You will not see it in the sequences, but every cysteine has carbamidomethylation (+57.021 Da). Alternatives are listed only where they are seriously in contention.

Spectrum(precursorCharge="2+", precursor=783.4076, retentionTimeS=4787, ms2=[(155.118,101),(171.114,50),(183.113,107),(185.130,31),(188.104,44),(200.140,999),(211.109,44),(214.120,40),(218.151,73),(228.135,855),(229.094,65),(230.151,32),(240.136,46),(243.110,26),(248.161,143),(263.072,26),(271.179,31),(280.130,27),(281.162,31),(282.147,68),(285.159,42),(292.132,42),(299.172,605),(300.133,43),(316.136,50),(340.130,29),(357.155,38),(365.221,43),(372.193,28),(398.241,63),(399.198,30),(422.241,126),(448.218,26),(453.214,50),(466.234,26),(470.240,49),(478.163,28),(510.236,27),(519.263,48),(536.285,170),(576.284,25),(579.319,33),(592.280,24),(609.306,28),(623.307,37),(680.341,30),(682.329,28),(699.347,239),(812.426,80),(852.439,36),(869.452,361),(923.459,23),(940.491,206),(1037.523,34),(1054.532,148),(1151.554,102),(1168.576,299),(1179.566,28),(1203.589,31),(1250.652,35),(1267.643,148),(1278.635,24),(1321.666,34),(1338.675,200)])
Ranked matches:
1. NIAVNNAGLYNGFAK - 99%
Modified residues: none
Elemental formula: C70H108N20O21
Mass error: +0.5 ppm
Explained intensity: 81%
Bond coverage: 12 of 14
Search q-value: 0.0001
Precursor neutral mass: 1564.801 Da
Stretches of unproven order: N1-I2, A14-K15
Assignments: 218.15 -> y2 | 365.22 -> y3 | 422.24 -> y4 | 536.29 -> y5 | 699.35 -> y6 | 812.43 -> y7 | 869.45 -> y8 | 940.49 -> y9 | 1054.53 -> y10 | 1168.58 -> y11 | 1267.64 -> y12 | 1338.68 -> y13 | 228.14 -> b2 | 299.17 -> b3 | 398.24 -> b4 | 519.26 -> y5-NH3 | 923.46 -> y9-NH3 | 1151.55 -> y11-NH3 | 576.28 -> y11-NH3^2 | 1321.67 -> y13-NH3 | 211.11 -> b2-NH3 | 281.16 -> b3-H2O | 282.15 -> b3-NH3 | 609.31 -> b6-NH3 | 680.34 -> b7-NH3 | 200.14 -> a2 | 271.18 -> a3 | 171.11 -> internal AV | 185.13 -> internal IA | 214.12 -> internal VN | 229.09 -> internal NN | 243.11 -> internal NAG | 300.13 -> internal NNA | 399.20 -> internal AVNN | 448.22 -> internal GLYN

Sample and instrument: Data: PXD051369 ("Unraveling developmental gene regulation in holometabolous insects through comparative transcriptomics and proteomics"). The biological source of the sample is Bombyx mori. Sample conditions: material: whole animal; time: egg, freshly laid (white); stage: egg. Proteolysis was carried out with trypsin. The measurements used Orbitrap Exploris 480 as the mass spectrometer and HCD for fragmentation.